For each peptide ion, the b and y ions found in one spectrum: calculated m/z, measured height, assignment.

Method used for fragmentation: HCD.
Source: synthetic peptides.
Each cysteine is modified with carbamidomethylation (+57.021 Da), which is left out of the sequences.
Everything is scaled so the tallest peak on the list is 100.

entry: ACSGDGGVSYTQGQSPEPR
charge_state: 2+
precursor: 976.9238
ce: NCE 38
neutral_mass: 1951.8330
x: [175.119, 232.075, 272.172, 319.107, 491.155, 498.267, 585.299, 713.358, 770.379, 898.438, 999.485, 1162.549, 1249.581, 1348.649, 1405.671, 1462.692, 1577.719]
y: [17, 27, 100, 2, 3, 41, 38, 10, 49, 33, 56, 32, 93, 12, 14, 17, 2]
annotation: ["y1", "b2", "y2", "b3", "b5", "y4", "y5", "y6", "y7", "y8", "y9", "y10", "y11", "y12", "y13", "y14", "y15"]

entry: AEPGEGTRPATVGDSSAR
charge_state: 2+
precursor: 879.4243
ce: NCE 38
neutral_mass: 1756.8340
x: [175.119, 201.087, 246.156, 420.220, 592.269, 637.826, 779.384, 792.385, 798.374, 960.474, 1338.628]
y: [22, 2, 3, 69, 4, 32, 100, 6, 5, 45, 28]
annotation: ["y1", "b2", "y2", "y4", "y6", "y13²⁺", "y16²⁺", "y8", "b8", "y10", "b14"]

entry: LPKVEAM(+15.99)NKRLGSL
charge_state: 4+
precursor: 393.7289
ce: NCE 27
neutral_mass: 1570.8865
x: [132.102, 211.144, 219.134, 276.155, 337.221, 389.239, 393.215, 395.225, 454.590, 467.761, 480.938, 486.941, 503.279, 545.341, 567.800, 592.334, 617.335, 681.382, 787.478, 934.514, 1005.551, 1134.594]
y: [5, 1, 1, 1, 1, 1, 1, 1, 5, 1, 7, 100, 6, 2, 6, 1, 34, 18, 1, 1, 1, 1]
annotation: ["y1", "b2", "y2", "y3", "y6²⁺", "y4", "b7²⁺", "b10³⁺", "y12³⁺", "y8²⁺", "b13³⁺", "y13³⁺", "y9²⁺", "y5", "y10²⁺", "b10²⁺", "y11²⁺", "y12²⁺", "y7", "y8", "y9", "y10"]

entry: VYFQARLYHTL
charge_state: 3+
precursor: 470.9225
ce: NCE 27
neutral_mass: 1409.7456
x: [132.102, 233.150, 263.139, 370.208, 574.814, 640.333, 656.346, 873.494]
y: [64, 17, 14, 10, 100, 15, 74, 8]
annotation: ["y1", "y2", "b2", "y3", "y9²⁺", "b10²⁺", "y10²⁺", "y7"]

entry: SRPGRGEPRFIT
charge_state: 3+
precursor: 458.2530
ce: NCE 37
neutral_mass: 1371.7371
x: [120.066, 244.140, 277.662, 306.172, 317.190, 370.694, 398.215, 419.220, 516.783, 536.319, 565.309, 570.805, 611.337, 633.372, 819.436, 837.433]
y: [20, 19, 12, 2, 1, 46, 6, 8, 6, 2, 100, 4, 2, 46, 9, 2]
annotation: ["y1", "b2", "b5²⁺", "b6²⁺", "y5²⁺", "b7²⁺", "b4", "b8²⁺", "y9²⁺", "y4", "y10²⁺", "b10²⁺", "b6", "y5", "y7", "b8"]

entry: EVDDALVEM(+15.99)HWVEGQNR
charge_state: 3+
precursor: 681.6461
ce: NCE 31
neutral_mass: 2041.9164
x: [175.119, 229.118, 289.162, 417.220, 474.242, 586.767, 603.284, 643.293, 651.288, 700.822, 702.353, 757.364, 792.883, 850.396, 888.432, 907.910, 1025.491, 1301.569]
y: [37, 42, 8, 6, 53, 37, 88, 19, 41, 100, 81, 78, 45, 22, 72, 65, 42, 22]
annotation: ["y1", "b2", "y2", "y3", "y4", "y9²⁺", "y5", "b6", "y10²⁺", "y11²⁺", "y6", "y12²⁺", "y13²⁺", "y14²⁺", "y7", "y15²⁺", "y8", "y10"]

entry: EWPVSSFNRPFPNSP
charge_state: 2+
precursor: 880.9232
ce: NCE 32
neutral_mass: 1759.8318
x: [116.071, 203.103, 316.129, 413.182, 414.198, 512.250, 561.267, 599.282, 658.320, 723.362, 814.421, 816.402, 928.464, 1075.532, 1103.527, 1162.564, 1249.596, 1347.648, 1348.664, 1445.717, 1558.744]
y: [19, 17, 30, 7, 38, 2, 2, 2, 7, 14, 9, 2, 18, 22, 6, 33, 100, 10, 30, 64, 1]
annotation: ["y1", "y2", "b2", "b3", "y4", "b4", "y5", "b5", "y6", "y13²⁺", "y7", "y14²⁺", "y8", "y9", "b9", "y10", "y11", "b11", "y12", "y13", "b13"]

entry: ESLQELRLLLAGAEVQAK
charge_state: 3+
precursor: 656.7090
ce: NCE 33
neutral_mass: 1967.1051
x: [147.113, 217.082, 218.150, 346.208, 445.277, 485.272, 574.320, 634.888, 645.357, 691.430, 702.378, 755.951, 773.415, 811.959, 819.981, 876.523, 886.499, 969.536, 1082.620]
y: [32, 12, 17, 17, 26, 15, 23, 9, 22, 16, 100, 43, 88, 10, 25, 29, 48, 24, 28]
annotation: ["y1", "b2", "y2", "y3", "y4", "b8²⁺", "y5", "y12²⁺", "y6", "y13²⁺", "y7", "y14²⁺", "y8", "b15²⁺", "y15²⁺", "y16²⁺", "y9", "b8", "b9"]